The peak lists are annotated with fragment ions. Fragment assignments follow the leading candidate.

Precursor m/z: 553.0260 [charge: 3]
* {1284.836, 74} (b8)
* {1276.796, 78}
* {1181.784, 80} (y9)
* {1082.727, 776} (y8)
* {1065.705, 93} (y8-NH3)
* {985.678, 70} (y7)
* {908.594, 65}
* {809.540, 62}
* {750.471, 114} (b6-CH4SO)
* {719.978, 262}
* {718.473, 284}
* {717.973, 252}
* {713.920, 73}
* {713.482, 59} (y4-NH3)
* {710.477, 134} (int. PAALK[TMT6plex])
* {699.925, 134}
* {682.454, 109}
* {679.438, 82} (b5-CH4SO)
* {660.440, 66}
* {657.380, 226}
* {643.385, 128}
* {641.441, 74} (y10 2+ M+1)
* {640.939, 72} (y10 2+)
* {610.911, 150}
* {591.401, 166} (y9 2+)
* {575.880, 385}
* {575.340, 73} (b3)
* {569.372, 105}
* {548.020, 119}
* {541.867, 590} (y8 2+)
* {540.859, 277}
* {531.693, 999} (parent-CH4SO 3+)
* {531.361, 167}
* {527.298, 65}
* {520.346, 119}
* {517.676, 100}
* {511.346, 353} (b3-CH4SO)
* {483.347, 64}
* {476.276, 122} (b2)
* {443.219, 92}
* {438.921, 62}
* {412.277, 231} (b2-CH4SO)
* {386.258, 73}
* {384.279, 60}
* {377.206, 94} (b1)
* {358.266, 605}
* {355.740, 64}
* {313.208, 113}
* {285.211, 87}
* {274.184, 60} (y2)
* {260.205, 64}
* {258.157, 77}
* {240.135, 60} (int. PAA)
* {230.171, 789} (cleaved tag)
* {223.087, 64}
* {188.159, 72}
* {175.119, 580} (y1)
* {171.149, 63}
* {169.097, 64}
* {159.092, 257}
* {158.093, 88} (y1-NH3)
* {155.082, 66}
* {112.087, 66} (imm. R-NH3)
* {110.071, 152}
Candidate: [TMT6plex]-M[Oxidation]VVPAALK[TMT6plex]VVR, probability 99%
Mods: a TMT 6/10/11-plex tag on the N-terminus, oxidation on M1 and a TMT 6/10/11-plex tag on K8
Formula: C70[13C]8H139N17[15N]2O17S
Precursor error: +2.1 ppm
Bonds covered: 7 of 10
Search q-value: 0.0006
Observed mass: 1656.056 Da
Order taken from the database: A5-K8

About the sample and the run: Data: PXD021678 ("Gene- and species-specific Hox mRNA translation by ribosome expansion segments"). The origin of the sample is Mus musculus. Recorded for this sample: strain: C3H/10T1/2; material: cell lysate; extract: 4xS1m aptamer RNA pulldown, RNase A eluate. The proteins had been digested by trypsin. Data were collected with HCD fragmentation on LTQ Orbitrap Elite.